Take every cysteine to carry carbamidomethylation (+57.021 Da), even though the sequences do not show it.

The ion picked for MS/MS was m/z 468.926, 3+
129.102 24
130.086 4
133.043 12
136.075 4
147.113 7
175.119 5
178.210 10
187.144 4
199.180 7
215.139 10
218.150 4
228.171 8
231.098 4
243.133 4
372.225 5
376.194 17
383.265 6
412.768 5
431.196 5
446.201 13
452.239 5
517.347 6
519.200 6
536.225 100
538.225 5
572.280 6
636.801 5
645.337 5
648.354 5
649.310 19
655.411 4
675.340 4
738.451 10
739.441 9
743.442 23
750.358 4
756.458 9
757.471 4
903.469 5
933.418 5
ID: VKLISNTLCNSR (99%)
Modifications: only the fixed ones
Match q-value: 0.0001
Stretches of unproven order: V1-K2, L3-N6, N10-S11
Matched peaks: 175.119 [y(1) +R] | 376.194 [y(3) +NS] | 536.225 [y(4) +C] | 649.310 [y(5) +L] | 750.358 [y(6) +T] | 228.171 [b(2) +VK] | 655.411 [b(6)] | 756.458 [b(7) +T] | 519.200 [y(4)-NH3] | 933.418 [y(8)-H2O] | 738.451 [b(7)-H2O] | 739.441 [b(7)-NH3] | 187.144 [internal-TL-CO] | 215.139 [internal-TL] | 133.043 [Imm-C(cam)]

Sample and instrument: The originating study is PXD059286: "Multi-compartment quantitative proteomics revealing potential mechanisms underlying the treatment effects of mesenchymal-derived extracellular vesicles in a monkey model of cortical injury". The sample was prepared from Macaca mulatta. Sample details: material: depleted plasma; health: cortical injury of primary motor cortex; time: 14 days after injury (before second infusion). The protease here was trypsin. Spectra from Orbitrap Fusion Lumos, fragmentation method HCD.